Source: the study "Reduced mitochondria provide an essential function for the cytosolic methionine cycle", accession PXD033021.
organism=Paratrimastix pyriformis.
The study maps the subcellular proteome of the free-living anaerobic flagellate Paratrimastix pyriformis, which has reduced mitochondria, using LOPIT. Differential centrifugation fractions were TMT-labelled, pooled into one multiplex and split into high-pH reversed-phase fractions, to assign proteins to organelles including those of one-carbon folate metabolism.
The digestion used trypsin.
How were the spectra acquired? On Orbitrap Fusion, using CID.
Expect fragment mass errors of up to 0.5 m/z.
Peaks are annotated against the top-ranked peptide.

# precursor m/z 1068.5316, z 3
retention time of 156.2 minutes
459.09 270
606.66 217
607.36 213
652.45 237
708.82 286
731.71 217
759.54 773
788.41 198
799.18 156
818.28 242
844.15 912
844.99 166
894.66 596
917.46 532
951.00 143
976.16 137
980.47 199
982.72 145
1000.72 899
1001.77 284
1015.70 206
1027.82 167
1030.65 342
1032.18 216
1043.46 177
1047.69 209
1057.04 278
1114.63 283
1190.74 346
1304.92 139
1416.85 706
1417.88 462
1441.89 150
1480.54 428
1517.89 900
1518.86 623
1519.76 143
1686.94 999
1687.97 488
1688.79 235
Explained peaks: b10^2 = 652.45, y14^2 or y7 = 731.71, b12^2 = 759.54, b6 = 818.28, y16^2 = 844.15, y17^2 = 894.66, b7 = 917.46, y18^2 = 951.00, y10-H2O = 982.72, y10 = 1000.72, y10 iso1 = 1001.77, b8 = 1030.65, y11 = 1114.63, b9 = 1190.74, b11 = 1416.85, b11 iso1 = 1417.88, b12 = 1517.89, b12 iso1 = 1518.86, y16 = 1686.94, y16 iso1 = 1687.97
Potential peptides:
1. [TMT6plex]-DAN[Deamidated]TDAVLC[Carbamidomethyl]ILTPQDMTNPTATAEAIAR - 0.80
Precursor neutral mass: 3202.573 Da